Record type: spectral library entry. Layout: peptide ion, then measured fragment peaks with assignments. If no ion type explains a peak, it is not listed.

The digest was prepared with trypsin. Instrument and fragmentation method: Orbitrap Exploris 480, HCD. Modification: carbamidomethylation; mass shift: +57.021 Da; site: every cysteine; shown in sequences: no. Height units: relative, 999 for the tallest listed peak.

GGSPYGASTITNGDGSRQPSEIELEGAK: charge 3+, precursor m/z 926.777
mz 129.102 rel_int 113 ion y1-H2O
mz 136.075 rel_int 147 ion immonium Y
mz 147.112 rel_int 154 ion y1
mz 202.082 rel_int 151 ion b3
mz 233.128 rel_int 498 ion internal PY-CO
mz 261.122 rel_int 228 ion internal PY
mz 275.169 rel_int 245 ion y3
mz 281.120 rel_int 145 ion b4-H2O
mz 299.134 rel_int 121 ion b4
mz 318.143 rel_int 204 ion internal PYG
mz 389.180 rel_int 195 ion internal PYGA
mz 416.191 rel_int 118 ion internal DGSR
mz 462.202 rel_int 130 ion b5
mz 476.213 rel_int 110 ion internal PYGAS
mz 517.294 rel_int 127 ion y5
mz 519.220 rel_int 110 ion b6
mz 572.246 rel_int 306 ion b7-H2O
mz 590.255 rel_int 184 ion b7
mz 659.275 rel_int 131 ion b8-H2O
mz 677.288 rel_int 125 ion b8
mz 750.879 rel_int 247 ion y14^2
mz 836.901 rel_int 109 ion y16^2
mz 859.746 rel_int 176 ion y25^3
mz 893.926 rel_int 213 ion y17^2
mz 944.455 rel_int 440 ion y18^2
mz 1000.989 rel_int 215 ion y19^2
mz 1051.531 rel_int 278 ion y20^2
mz 1095.040 rel_int 796 ion y21^2
mz 1130.543 rel_int 209 ion y22^2
mz 1159.068 rel_int 999 ion y23^2
mz 1240.598 rel_int 286 ion y24^2
mz 1289.110 rel_int 103 ion y25^2
Confidence: secure, 99%

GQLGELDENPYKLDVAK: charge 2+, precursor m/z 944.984
mz 129.102 rel_int 213 ion y1-H2O
mz 136.075 rel_int 156 ion immonium Y
mz 147.113 rel_int 265 ion y1
mz 169.060 rel_int 216 ion b2-NH3
mz 186.087 rel_int 999 ion b2
mz 218.149 rel_int 434 ion y2
mz 299.171 rel_int 229 ion b3
mz 300.155 rel_int 193 ion internal LGE
mz 317.218 rel_int 294 ion y3
mz 432.244 rel_int 232 ion y4
mz 485.235 rel_int 164 ion b5
mz 545.330 rel_int 259 ion y5
mz 673.427 rel_int 132 ion y6
mz 795.903 rel_int 233 ion y14^2
mz 852.442 rel_int 381 ion y15^2
mz 933.538 rel_int 596 ion y8
mz 956.436 rel_int 144 ion b9
mz 1047.577 rel_int 323 ion y9
mz 1176.624 rel_int 319 ion y10
mz 1291.652 rel_int 502 ion y11
mz 1404.739 rel_int 479 ion y12
mz 1572.757 rel_int 234 ion b14
mz 1590.804 rel_int 471 ion y14
mz 1703.899 rel_int 166 ion y15
Confidence: secure, 99%

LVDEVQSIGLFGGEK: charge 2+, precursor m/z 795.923
mz 120.081 rel_int 180 ion immonium F
mz 129.102 rel_int 147 ion y1-H2O
mz 147.113 rel_int 92 ion y1
mz 185.165 rel_int 999 ion a2
mz 213.159 rel_int 527 ion b2
mz 228.134 rel_int 63 ion internal VQ
mz 245.075 rel_int 253 ion internal DE
mz 284.197 rel_int 65 ion internal IGL
mz 328.186 rel_int 213 ion b3
mz 344.144 rel_int 306 ion internal VDE
mz 390.197 rel_int 169 ion y4
mz 429.234 rel_int 77 ion a4
mz 457.229 rel_int 348 ion b4
mz 537.268 rel_int 154 ion y5
mz 556.296 rel_int 78 ion b5
mz 650.350 rel_int 94 ion y6
mz 707.372 rel_int 466 ion y7
mz 820.451 rel_int 157 ion y8
mz 907.487 rel_int 456 ion y9
mz 1017.534 rel_int 69 ion y10-H2O
mz 1018.529 rel_int 317 ion y10-NH3
mz 1035.547 rel_int 489 ion y10
mz 1037.541 rel_int 78 ion b10-NH3
mz 1134.611 rel_int 209 ion y11
mz 1263.644 rel_int 85 ion y12
mz 1378.668 rel_int 440 ion y13
mz 1379.668 rel_int 446 ion y13 iso1
Confidence: secure, 99%

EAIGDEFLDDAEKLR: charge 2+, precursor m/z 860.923
mz 175.119 rel_int 610 ion y1
mz 201.087 rel_int 985 ion b2
mz 286.140 rel_int 299 ion internal IGD
mz 296.159 rel_int 274 ion b3-H2O
mz 616.380 rel_int 359 ion y5
mz 704.349 rel_int 256 ion y12^2
mz 731.410 rel_int 451 ion y6
mz 760.885 rel_int 451 ion y13^2
mz 761.380 rel_int 514 ion y13^2 iso1
mz 846.430 rel_int 798 ion y7
mz 851.916 rel_int 557 ion prec-H2O^2
mz 852.420 rel_int 784 ion prec-NH3^2
mz 959.512 rel_int 761 ion y8
mz 1089.551 rel_int 419 ion y9-NH3
mz 1106.585 rel_int 831 ion y9
mz 1235.627 rel_int 490 ion y10
mz 1407.676 rel_int 999 ion y12
Confidence: secure, 99%